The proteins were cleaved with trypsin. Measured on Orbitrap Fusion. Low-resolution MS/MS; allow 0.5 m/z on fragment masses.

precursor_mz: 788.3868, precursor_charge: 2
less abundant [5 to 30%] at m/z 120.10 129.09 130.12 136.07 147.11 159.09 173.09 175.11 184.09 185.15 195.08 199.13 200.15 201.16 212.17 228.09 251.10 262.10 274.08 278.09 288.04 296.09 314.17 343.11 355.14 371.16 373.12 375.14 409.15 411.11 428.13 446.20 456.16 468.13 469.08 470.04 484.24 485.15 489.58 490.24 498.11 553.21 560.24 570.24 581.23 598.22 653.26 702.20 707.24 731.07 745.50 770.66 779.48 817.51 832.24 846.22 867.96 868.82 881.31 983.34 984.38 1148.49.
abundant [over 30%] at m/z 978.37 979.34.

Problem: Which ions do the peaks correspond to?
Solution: 147.11 [y1]; 262.10 [y2]; 375.14 [y3]; 446.20 [y4]; 560.24 [y5]; 707.24 [y6]; 881.31 [y8]; 978.37 [y9]; 1148.49 [y11]; 212.17 [b2]; 485.15 [b5]; 598.22 [b6]; 129.09 [y1-H2O]; 195.08 [b2-NH3]; 296.09 [b3-NH3]; 411.11 [b4-NH3]; 468.13 [b5-NH3]; 581.23 [b6-NH3]; 184.09 [a2]; 570.24 [a6]; 779.48 [precursor-H2O^2+]; 120.10 [imm. F]; 469.08 [b5-NH3 isotope]; 979.34 [y9 isotope]

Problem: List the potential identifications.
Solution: NPTDGLPSSFNALDK
Estimated probability: 99%
Lower-ranked matches: none

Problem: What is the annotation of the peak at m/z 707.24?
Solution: The ion y6 accounts for m/z 707.24: the last 6 residues (FNALDK), charge 1+.

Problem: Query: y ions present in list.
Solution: y1, y2, y3, y4, y5, y6, y8, y9 and y11.